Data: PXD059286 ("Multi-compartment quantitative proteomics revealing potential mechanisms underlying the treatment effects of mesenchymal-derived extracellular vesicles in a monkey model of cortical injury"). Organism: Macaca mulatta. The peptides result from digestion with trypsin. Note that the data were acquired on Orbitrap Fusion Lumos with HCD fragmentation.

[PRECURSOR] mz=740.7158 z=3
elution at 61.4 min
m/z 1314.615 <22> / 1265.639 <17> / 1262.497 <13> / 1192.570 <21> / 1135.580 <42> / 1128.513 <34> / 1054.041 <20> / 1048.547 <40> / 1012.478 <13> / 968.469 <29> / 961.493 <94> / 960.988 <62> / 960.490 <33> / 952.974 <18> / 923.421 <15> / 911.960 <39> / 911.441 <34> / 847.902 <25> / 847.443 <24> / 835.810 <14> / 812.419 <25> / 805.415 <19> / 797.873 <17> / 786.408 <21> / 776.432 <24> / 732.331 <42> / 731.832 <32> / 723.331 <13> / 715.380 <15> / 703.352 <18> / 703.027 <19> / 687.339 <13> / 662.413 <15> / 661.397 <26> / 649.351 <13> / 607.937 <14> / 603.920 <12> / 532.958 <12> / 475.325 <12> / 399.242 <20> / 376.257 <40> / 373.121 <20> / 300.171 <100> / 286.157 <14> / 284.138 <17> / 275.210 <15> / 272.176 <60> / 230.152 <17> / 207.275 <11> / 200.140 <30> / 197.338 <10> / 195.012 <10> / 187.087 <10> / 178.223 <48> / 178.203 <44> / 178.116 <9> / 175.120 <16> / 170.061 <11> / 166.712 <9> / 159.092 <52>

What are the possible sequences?
#1 IWVKVSDQESSNADWVTKK	0.99

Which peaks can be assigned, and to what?
275.210: y2+ +KK
376.257: y3+ +T
475.325: y4+ +V
661.397: y5+ +W
776.432: y6+ +D
1048.547: y9+ +SNA
1135.580: y10+ +S
797.873: y14++
960.988: y17++ +VKV
1054.041: y18++ +W
703.027: y18+++
300.171: b2+ +IW
399.242: b3+ +V
687.339: b12++
272.176: a2+
230.152: TK internal
286.157: WV internal
159.092: W immonium
961.493: y17++ M+1